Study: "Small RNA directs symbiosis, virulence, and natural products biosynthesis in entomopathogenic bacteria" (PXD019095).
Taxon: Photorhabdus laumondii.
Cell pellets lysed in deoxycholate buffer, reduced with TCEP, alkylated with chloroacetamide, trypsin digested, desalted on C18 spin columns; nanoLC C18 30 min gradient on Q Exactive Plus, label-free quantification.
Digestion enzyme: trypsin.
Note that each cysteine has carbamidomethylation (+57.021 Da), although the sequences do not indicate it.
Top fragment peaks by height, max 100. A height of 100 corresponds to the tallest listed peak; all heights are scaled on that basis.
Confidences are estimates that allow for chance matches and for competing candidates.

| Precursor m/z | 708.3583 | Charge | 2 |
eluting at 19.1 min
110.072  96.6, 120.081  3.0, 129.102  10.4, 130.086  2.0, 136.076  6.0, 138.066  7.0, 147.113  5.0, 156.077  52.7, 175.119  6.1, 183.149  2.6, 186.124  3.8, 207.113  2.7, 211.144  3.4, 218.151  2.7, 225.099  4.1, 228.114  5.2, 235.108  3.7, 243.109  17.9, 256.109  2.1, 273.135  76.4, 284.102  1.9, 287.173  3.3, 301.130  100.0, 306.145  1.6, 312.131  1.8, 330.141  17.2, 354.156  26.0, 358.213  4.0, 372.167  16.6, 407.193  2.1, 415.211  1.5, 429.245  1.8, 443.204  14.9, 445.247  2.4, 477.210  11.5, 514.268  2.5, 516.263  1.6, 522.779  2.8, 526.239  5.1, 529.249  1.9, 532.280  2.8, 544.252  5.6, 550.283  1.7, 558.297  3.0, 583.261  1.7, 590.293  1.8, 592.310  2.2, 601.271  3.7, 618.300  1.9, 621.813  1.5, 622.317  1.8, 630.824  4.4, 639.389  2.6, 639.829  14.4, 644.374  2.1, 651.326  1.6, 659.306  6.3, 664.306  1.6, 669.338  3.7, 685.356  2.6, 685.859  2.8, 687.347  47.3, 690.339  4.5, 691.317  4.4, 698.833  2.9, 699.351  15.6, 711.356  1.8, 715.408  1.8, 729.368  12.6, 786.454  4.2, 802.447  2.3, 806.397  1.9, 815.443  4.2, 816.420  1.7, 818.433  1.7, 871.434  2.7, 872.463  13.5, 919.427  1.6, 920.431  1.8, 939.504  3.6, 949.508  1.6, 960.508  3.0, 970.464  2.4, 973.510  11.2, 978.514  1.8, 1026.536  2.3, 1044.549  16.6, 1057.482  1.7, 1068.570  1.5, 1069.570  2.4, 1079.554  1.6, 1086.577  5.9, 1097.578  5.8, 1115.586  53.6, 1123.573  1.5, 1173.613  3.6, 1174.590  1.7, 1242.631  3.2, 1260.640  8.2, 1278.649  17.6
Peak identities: 110.072 Imm-H; 120.081 Imm-F; 136.076 Imm-Y; 138.066 y1-H2O; 156.077 y1; 183.149 internal-PL-CO; 186.124 internal-GK; 207.113 internal-YA-CO; 211.144 internal-PL; 225.099 y2-H2O; 235.108 internal-YA; 243.109 y2; 273.135 a2; 287.173 internal-TGK; 301.130 b2; 306.145 internal-YAA; 312.131 y3-H2O; 330.141 y3; 354.156 b3-H2O; 358.213 internal-PLF; 372.167 b3; 407.193 internal-YAAT; 415.211 a4; 443.204 b4; 445.247 internal-PLFS; 477.210 y4; 514.268 y10-NH3 2+; 516.263 a5; 522.779 y10 2+; 526.239 b5-H2O; 532.280 internal-PLFSS; 544.252 b5; 558.297 y11 2+; 583.261 b6-H2O; 590.293 y5; 601.271 b6; 621.813 b12-H2O 2+; 622.317 b12-H2O 2+ 13C; 630.824 b12 2+; 639.829 y12 2+; 669.338 y6-H2O; 687.347 y6; 699.351 precursor-H2O 2+; 711.356 b7-H2O; 729.368 b7; 815.443 y7; 872.463 y8; 939.504 b9; 973.510 y9; 1026.536 y10-H2O; 1044.549 y10; 1068.570 b10-H2O; 1086.577 b10; 1097.578 y11-H2O; 1115.586 y11; 1173.613 b11; 1242.631 b12-H2O; 1260.640 b12; 1278.649 y12
Best candidate: HYAATGKPLFSSH - confident, 99%
Modifications: none
Formula: C65H94N18O18
Error: +1.9 ppm
Backbone bonds with an ion: 12 of 12
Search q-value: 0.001
Species: Photorhabdus laumondii
Measured neutral mass: 1414.702 Da
Specificity: one end was not made by the enzyme
Residues the ladder does not order: none